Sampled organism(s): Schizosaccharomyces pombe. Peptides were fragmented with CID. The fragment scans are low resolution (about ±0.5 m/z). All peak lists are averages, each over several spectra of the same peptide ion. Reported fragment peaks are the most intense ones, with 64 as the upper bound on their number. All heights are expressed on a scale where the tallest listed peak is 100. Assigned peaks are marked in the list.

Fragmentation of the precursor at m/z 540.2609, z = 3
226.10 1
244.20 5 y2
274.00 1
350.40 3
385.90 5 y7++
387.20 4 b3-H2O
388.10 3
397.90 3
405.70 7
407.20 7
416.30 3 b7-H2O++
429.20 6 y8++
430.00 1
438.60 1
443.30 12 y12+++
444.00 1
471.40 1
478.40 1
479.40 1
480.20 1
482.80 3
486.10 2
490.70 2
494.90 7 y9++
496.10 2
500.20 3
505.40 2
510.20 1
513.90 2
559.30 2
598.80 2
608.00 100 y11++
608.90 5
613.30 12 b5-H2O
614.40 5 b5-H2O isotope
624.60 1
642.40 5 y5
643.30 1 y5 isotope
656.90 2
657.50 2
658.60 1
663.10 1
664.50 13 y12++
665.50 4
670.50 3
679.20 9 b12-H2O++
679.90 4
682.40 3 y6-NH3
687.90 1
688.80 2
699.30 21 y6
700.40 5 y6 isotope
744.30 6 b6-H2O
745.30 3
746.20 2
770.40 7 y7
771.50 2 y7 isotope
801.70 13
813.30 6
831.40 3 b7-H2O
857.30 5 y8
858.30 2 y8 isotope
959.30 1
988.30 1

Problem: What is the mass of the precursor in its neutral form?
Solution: The expression (m/z − 1.00728) × 3 evaluates to 1617.761 Da.

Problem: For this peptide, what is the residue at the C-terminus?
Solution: Lysine, written K.

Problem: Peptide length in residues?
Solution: It has 14 residues.

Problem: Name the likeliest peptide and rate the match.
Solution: QYLPEMSAGFNHPK
Estimated confidence: secure, 99%
Other possibilities: none in contention